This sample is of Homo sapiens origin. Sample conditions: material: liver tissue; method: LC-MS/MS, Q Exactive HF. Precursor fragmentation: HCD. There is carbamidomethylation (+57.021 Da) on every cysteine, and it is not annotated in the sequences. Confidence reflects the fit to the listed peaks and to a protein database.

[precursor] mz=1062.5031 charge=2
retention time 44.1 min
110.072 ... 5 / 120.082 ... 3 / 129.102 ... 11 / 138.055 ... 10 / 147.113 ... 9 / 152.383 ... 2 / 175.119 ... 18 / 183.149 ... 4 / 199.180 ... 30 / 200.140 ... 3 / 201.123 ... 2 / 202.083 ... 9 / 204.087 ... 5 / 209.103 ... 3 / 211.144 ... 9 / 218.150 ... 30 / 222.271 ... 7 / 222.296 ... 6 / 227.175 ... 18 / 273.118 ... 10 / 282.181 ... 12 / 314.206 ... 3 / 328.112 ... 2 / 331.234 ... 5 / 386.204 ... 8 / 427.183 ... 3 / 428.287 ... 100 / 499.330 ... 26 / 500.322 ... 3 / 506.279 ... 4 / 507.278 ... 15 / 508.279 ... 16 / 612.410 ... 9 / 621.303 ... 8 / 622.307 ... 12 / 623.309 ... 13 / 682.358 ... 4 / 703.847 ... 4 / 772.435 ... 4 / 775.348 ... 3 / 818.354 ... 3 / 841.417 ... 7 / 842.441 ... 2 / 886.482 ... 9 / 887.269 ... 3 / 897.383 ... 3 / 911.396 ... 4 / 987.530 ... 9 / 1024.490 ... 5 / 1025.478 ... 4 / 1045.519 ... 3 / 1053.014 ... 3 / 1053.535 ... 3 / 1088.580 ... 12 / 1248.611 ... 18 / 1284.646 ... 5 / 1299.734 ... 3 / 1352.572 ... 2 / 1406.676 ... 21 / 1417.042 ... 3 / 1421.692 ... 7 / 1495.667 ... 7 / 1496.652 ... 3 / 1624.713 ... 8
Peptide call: (carb)-M(ox)NIVSNASCTTNCLAPLAK
Confidence in the match: high, 99%
Mods: carbamylation on the N-terminus and oxidation on M1; Formula: C85H146N26O31S3; Monoisotopic mass: 2122.9809 Da; Share of listed intensity explained: 54%; Bonds covered: 12 of 18; Taxon: Homo sapiens; Neutral mass: 2122.992 Da
What each peak is: 129.102 -> y1-H2O, 147.113 -> y1, 183.149 -> internal PL-CO, 200.140 -> y2-H2O, 201.123 -> y2-NH3, 202.083 -> internal SN, 211.144 -> internal PL, 218.150 -> y2, 273.118 -> internal SNA, 282.181 -> internal LAP, 314.206 -> y3-NH3, 331.234 -> y3, 428.287 -> y4, 499.330 -> y5, 612.410 -> y6, 703.847 -> y13++, 772.435 -> y7, 886.482 -> y8, 987.530 -> y9, 1088.580 -> y10, 1248.611 -> y11, 1406.676 -> y13